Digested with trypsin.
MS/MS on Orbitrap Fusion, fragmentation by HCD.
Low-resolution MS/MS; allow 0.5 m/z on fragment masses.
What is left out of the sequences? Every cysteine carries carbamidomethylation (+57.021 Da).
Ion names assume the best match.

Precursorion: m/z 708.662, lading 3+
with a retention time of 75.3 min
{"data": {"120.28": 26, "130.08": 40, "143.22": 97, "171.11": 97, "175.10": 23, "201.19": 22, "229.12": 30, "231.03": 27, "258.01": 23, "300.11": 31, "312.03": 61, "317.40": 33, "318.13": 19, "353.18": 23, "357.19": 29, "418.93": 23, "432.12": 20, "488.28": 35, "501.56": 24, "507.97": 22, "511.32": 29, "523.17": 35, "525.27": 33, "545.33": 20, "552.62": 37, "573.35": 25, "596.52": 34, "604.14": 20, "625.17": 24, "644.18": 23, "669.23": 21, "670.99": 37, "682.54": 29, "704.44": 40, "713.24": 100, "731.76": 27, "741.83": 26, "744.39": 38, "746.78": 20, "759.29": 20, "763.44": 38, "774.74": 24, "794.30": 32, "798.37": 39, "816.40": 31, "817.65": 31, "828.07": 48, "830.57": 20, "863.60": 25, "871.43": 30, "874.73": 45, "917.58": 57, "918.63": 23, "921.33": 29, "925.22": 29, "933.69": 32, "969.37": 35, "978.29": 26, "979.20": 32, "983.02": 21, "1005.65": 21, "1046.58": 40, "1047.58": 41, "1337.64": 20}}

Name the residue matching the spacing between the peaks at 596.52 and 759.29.
The observed gap, 162.77, agrees with the residue mass of tyrosine (Y), 163.06.

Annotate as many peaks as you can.
y1 at 175.10, y2 at 312.03, y4 at 525.27, y5 at 596.52, y6 at 759.29, y7 at 816.40, y8 at 917.58, y9 at 1046.58, y11 at 1337.64, y11 2+ at 669.23, y12 2+ at 713.24, y14 2+ at 828.07, y14 3+ at 552.62, y15 2+ at 863.60, y16 2+ at 921.33, b2 at 171.11, b11 2+ at 604.14, y7-H2O at 798.37, a2 at 143.22, a6 at 573.35, y8 iso1 at 918.63

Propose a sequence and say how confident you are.
AVIDAMVSCMETGYANVHR - very high, 99%

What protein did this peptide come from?
Cysteine desulfurase (KEC54_22405, A0AAX3WE20), residues 49 to 67 (shared; other genes: 1).

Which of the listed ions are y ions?
y1, y2, y4, y5, y6, y7, y8, y9, y11, y12, y14, y15 and y16.

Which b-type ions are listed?
b2 and b11.

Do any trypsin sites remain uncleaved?
There are none.